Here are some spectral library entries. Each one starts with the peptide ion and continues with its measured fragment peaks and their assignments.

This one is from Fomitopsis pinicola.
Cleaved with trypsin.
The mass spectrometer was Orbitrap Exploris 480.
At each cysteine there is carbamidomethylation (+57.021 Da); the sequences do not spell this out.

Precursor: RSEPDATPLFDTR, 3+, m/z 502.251
[
- 299.06 999
- 415.04 410
- 167.06 365
- 149.04 283
- 281.05 255
- 276.17 254 [y_2]
- 226.55 246
- 344.98 226
- 359.03 204
- 585.26 202 [b_5]
- 748.40 196 [y_6]
- 656.30 181 [b_6]
- 239.09 116
- 183.15 98
- 757.36 94
- 538.26 91 [y_4]
- 532.29 86
- 651.35 85 [y_5]
- 120.08 65 [imm. F]
- 221.08 65
- 341.02 55
- 360.16 55
- 373.18 55 [b_3]
- 129.10 50
- 175.12 49 [y_1]
- 284.17 47
- 374.70 45 [y_6++]
- 147.11 41
- 187.14 41
- 713.32 40
- 231.11 38
- 211.15 36
- 729.35 35
- 645.37 31
- 404.70 29
- 385.22 26
- 730.37 26
- 427.23 25
- 136.08 24
- 805.74 24
- 845.87 23
- 391.19 23 [y_3]
- 356.17 23
- 616.98 21
- 136.62 21
]
Assignment confidence: 0.99

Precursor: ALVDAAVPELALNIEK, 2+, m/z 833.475
[
- 1026.58 999 [y_9]
- 226.54 650
- 185.13 312 [b_2]
- 541.30 311 [b_6]
- 226.57 256
- 357.18 179 [int. NIE]
- 442.23 173
- 1125.65 162 [y_10]
- 157.13 159 [a_2]
- 258.11 138 [int. DAA]
- 428.21 127
- 470.26 122 [b_5]
- 503.29 119 [y_4]
- 524.31 112 [int. PELAL]
- 1382.75 109 [y_13]
- 1009.57 106 [y_9-NH3]
- 1196.68 104 [y_11]
- 638.35 104 [int. PELALN]
- 687.41 94 [y_6]
- 751.45 92
- 227.10 86 [int. PE]
- 399.23 84 [b_4]
- 286.14 83 [int. VDA]
- 411.23 82 [int. PELA]
- 242.15 81 [int. AAV]
- 329.15 79
- 310.21 77
- 616.36 77 [y_5]
- 120.08 75
- 800.49 68 [y_7]
- 211.15 65
- 129.10 62 [y_1-H2O]
- 621.32 62
- 496.28 60
- 513.31 58 [a_6]
- 313.19 52
- 829.00 50
- 338.25 50
- 596.68 49
- 371.19 47
- 228.13 46 [int. LN]
- 617.35 45
- 197.25 45
- 425.24 44
- 242.73 42
- 143.47 38
]
Assignment confidence: 0.99